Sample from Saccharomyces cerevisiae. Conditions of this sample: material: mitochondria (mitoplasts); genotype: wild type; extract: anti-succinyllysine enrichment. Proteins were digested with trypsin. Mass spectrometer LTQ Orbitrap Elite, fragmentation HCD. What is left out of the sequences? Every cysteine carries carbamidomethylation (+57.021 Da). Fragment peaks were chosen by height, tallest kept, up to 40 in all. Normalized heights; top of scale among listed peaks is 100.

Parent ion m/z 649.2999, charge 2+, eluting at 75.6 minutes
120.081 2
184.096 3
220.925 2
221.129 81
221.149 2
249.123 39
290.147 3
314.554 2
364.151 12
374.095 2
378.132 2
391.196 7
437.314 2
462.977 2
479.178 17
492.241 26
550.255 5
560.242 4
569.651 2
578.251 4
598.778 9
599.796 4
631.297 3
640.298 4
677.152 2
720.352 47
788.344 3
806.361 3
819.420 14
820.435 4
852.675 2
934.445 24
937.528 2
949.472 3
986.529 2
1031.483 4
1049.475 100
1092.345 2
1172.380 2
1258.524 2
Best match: TFDDVK[Succinyl]TTDR (very strong, 99%)
Modifications: succinylation on K6
Theoretical neutral mass: 1296.5834 Da
Precursor mass error: +1.4 ppm
Share of listed intensity explained: 89%
Bonds covered: 8 of 9
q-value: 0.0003
Protein match: Succinate dehydrogenase [ubiquinone] flavoprotein subunit, mitochondrial (SDH1, Q00711)
Residues: 538-547
Measured neutral mass: 1296.585 Da
Ion assignments: y_2 at 290.147 | y_3 at 391.196 | y_4 at 492.241 | y_5 at 720.352 | y_6 at 819.420 | y_7 at 934.445 | y_8 at 1049.475 | y_9^2+ at 598.778 | b_2 at 249.123 | b_3 at 364.151 | b_4 at 479.178 | b_5 at 578.251 | b_6 at 806.361 | b_5-H2O at 560.242 | b_6-H2O at 788.344 | a_2 at 221.129 | a_5 at 550.255 | p-H2O^2+ at 640.298 | internal FDD at 378.132 | imm F at 120.081